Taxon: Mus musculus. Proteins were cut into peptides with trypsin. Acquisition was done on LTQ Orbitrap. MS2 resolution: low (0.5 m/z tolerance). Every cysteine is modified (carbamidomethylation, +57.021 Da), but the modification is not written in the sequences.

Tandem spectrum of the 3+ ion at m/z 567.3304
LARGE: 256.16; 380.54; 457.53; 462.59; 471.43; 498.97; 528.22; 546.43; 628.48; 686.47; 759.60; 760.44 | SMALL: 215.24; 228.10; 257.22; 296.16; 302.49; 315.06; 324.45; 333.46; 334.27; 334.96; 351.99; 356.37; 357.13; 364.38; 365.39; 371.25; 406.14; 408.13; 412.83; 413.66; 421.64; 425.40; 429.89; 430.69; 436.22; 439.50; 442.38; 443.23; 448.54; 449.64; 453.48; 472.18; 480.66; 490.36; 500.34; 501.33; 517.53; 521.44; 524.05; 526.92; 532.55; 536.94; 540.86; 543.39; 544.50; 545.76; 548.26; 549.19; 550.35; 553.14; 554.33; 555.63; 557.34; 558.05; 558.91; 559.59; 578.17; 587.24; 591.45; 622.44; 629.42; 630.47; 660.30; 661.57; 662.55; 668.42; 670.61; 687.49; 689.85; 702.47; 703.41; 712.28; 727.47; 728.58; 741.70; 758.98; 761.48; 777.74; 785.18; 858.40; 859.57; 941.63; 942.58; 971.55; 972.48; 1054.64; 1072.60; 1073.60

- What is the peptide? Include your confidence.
  RVPM(+15.99)KTLVPATETIK
Posterior probability: 0.99
Other candidates: none found

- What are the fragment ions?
  y4 at 490.36; y5 at 591.45; y7 at 759.60; y7^2+ at 380.54; y8 at 858.40; y9 at 971.55; y10 at 1072.60; b2 at 256.16; b4 at 500.34; b5 at 628.48; b8 at 941.63; b8^2+ at 471.43; b10^2+ at 555.63; b8-18^2+ at 462.59; b10-18^2+ at 546.43; y4-18 or a4 at 472.18; b4 M+1 at 501.33; b5 M+1 at 629.42; y7 M+1 at 760.44; y8 M+1 at 859.57; b8 M+1 at 942.58; y9 M+1 at 972.48; y10 M+1 at 1073.60

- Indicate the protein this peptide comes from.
  Prosaposin (Psap, Q61207), residues 278 to 292.